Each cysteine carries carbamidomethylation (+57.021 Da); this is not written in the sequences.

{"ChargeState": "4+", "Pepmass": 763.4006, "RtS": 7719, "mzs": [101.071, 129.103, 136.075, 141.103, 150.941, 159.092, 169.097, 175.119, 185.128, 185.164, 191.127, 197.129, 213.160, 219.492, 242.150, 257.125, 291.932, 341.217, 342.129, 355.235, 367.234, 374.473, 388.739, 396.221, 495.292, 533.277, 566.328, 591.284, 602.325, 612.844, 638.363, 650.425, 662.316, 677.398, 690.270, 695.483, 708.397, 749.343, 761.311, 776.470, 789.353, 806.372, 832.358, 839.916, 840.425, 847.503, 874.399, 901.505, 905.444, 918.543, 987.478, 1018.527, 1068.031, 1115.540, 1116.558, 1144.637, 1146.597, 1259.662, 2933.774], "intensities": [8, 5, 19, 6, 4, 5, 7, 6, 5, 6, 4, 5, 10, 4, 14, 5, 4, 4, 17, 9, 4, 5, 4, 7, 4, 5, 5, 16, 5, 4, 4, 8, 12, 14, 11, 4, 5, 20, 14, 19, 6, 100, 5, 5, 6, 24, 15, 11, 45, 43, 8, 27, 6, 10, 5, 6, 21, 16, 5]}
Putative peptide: APLPANLVAAPEDYGQALLQLVGSANQSSR 0.99
Modifications: none | Formula: C133H216N38O44 | Error: -3.3 ppm | Matched intensity: 69% | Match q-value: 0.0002
Marked peaks:
| m/z | ion |
|---|---|
| 806.372 | y8 |
| 905.444 | y9 |
| 918.543 | b10 |
| 1018.527 | y10 |
| 847.503 | b9 |
| 776.470 | b8 |
| 136.075 | immonium Y |
| 342.129 | internal-PED |
| 1259.662 | b13 |
| 591.284 | y5 |
| 677.398 | b7 |
| 242.150 | internal-LQ |
| 662.316 | y6 |
| 690.270 | internal-PEDYGQ |
| 213.160 | internal-LV |
| 355.235 | internal-LLQ |
| 101.071 | immonium Q |
| 169.097 | b2 |
| 396.221 | internal-LPAN |
| 789.353 | y8-NH3 |
| 185.164 | internal-LV-CO |
| 1144.637 | b12 |
| 175.119 | y1 |
| 141.103 | a2 |
| 566.328 | internal-PANLVA |
| 257.125 | internal-GQA |
| 185.128 | internal-AL |
| 495.292 | internal-PANLV |
| 341.217 | internal-QLV |

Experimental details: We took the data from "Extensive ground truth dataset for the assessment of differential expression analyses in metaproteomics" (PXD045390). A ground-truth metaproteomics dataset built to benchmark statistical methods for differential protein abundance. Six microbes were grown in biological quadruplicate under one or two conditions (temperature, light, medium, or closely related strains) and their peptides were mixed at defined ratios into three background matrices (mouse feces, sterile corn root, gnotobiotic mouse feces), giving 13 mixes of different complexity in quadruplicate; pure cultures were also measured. Protease used: trypsin. Acquired on Orbitrap Exploris 480 with HCD.